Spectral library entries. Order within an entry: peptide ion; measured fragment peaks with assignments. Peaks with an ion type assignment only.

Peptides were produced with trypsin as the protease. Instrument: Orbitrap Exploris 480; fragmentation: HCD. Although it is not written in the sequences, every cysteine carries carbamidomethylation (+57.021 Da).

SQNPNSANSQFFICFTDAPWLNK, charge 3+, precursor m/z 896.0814
101.071 : 5% immonium Q
120.081 : 100% immonium F
129.102 : 9% y1-H2O
130.086 : 5% y1-NH3
133.043 : 18% immonium C(cam)
147.113 : 11% y1
199.071 : 6% b2-NH3
216.098 : 47% b2
261.156 : 32% y2
330.140 : 19% b3
374.240 : 13% y3
397.223 : 6% int. PWL
421.192 : 5% int. FIC
484.217 : 5% int. PNSAN
524.183 : 7% int. CFTD
541.242 : 6% b5
560.319 : 6% y4
628.273 : 5% b6
657.373 : 58% y5
681.297 : 4% b7-H2O
699.303 : 15% b7
728.408 : 27% y6
796.325 : 5% b8-NH3
843.434 : 25% y7
944.483 : 38% y8
1011.403 : 9% b10-NH3
1028.437 : 11% b10
1091.550 : 32% y9
1158.481 : 11% b11-NH3
1175.513 : 18% b11
1251.583 : 41% y10
1322.580 : 10% b12
1364.669 : 15% y11
Conf.: very high

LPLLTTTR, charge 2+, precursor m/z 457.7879
158.092 : 9% y1-NH3
175.118 : 20% y1
183.149 : 72% a2
211.143 : 79% b2
276.166 : 4% y2
324.227 : 21% b3
377.212 : 6% y3
401.244 : 60% y7(2+)
478.261 : 60% y4
573.331 : 4% y5-H2O
591.344 : 100% y5
704.429 : 91% y6
801.480 : 49% y7
Conf.: very high

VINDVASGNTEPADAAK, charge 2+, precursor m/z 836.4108
129.102 : 7% y1-H2O
147.113 : 6% y1
185.165 : 32% a2
213.160 : 25% b2
218.150 : 9% y2
230.076 : 17% int. ND
289.186 : 7% y3
327.203 : 7% b3
329.144 : 28% int. NDV
343.160 : 7% int. IND
355.162 : 4% int. PADA
400.182 : 9% int. NDVA
404.213 : 7% y4
424.221 : 5% b4-H2O
425.203 : 6% b4-NH3
442.228 : 50% b4
541.299 : 16% b5
572.302 : 64% y6
612.335 : 6% b6
701.351 : 6% y7
802.393 : 9% y8
916.437 : 8% y9
973.459 : 39% y10
1043.464 : 4% y11-NH3
1060.487 : 69% y11
1113.512 : 9% y12-H2O
1131.526 : 100% y12
1230.598 : 14% y13
1345.622 : 12% y14
1459.673 : 14% y15
Conf.: very high

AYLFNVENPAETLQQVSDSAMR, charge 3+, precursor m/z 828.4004
101.071 : 13% immonium Q
102.055 : 4% immonium E
120.081 : 7% immonium F
136.075 : 15% immonium Y
169.097 : 6% int. PA
175.119 : 13% y1
186.124 : 3% int. NV-CO
187.143 : 6% int. TL-CO
207.112 : 25% a2
212.102 : 3% int. NP
214.119 : 5% int. NV
215.139 : 6% int. TL
235.107 : 44% b2
242.149 : 7% int. LQ
244.092 : 3% int. EN
257.124 : 10% int. QQ
261.160 : 3% int. LF
262.118 : 5% int. FN
298.139 : 16% int. PAE
306.159 : 8% y2
343.200 : 3% int. TLQ
348.191 : 32% b3
361.185 : 4% int. FNV
370.210 : 3% int. LQQ
375.202 : 5% int. LFN
377.196 : 7% y3
399.185 : 6% int. PAET
412.182 : 7% int. ENPA
438.205 : 6% y8-H2O(2+)
457.202 : 4% int. NVEN
464.228 : 25% y4
502.235 : 7% y9-H2O(2+)
511.239 : 4% y9(2+)
579.255 : 20% y5
592.275 : 9% b5-NH3
609.301 : 10% b5
640.327 : 9% int. PAETLQ
666.287 : 100% y6
691.344 : 13% b6-NH3
708.370 : 16% b6
747.349 : 3% y7-H2O
757.866 : 3% y14-H2O(2+)
758.363 : 6% y14-NH3(2+)
765.355 : 66% y7
820.385 : 6% b7-NH3
837.405 : 10% b7
875.398 : 6% y8-H2O
876.389 : 11% y8-NH3
893.413 : 64% y8
933.449 : 3% b8-H2O
934.429 : 10% b8-NH3
951.455 : 25% b8
986.453 : 3% y18-NH3(2+)
1003.461 : 7% y9-H2O
1004.447 : 19% y9-NH3
1021.471 : 74% y9
1119.542 : 6% b10
1134.555 : 14% y10
1218.581 : 3% y11-NH3
1235.605 : 17% y11
1248.587 : 7% b11
1331.627 : 9% b12-H2O
1347.612 : 3% y12-NH3
1349.638 : 7% b12
1364.645 : 11% y12
1532.738 : 8% y14
Conf.: very high